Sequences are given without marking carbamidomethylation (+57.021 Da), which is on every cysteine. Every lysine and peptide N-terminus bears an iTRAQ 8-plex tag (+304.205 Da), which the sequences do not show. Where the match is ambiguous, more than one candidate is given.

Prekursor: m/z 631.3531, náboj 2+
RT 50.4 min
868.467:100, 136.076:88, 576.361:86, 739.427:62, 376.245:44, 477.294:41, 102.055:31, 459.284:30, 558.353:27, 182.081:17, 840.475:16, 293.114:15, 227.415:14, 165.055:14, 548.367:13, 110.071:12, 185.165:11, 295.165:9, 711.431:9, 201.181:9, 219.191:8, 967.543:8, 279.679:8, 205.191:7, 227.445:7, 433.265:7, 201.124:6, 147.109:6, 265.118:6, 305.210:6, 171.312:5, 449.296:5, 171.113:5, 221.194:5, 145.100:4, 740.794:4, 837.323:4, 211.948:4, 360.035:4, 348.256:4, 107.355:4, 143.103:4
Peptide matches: {"ATVYEVIY": 0.99}
PTMs: only the fixed ones | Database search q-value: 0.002 | Order not shown by the fragments: none
Identified fragments:
imm(E): 102.06
imm(Y): 136.08
y1: 182.08
internal TV: 201.12
internal YE-CO: 265.12
internal YE: 293.11
y2: 295.17
intact tag: 305.21
a1: 348.26
b1: 376.25
a2: 449.30
b2-H2O: 459.28
b2: 477.29
a3: 548.37
b3-H2O: 558.35
b3: 576.36
a4: 711.43
b4: 739.43
a5: 840.48
b5: 868.47
b6: 967.54

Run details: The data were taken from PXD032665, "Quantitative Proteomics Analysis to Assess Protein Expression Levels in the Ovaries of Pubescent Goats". Organism: Capra hircus. Sample details: strain: Anhui white goat; material: ovary; itraq mix: prepubertal and pubertal ovaries. For digestion, trypsin was used. MS/MS acquired on Q Exactive HF.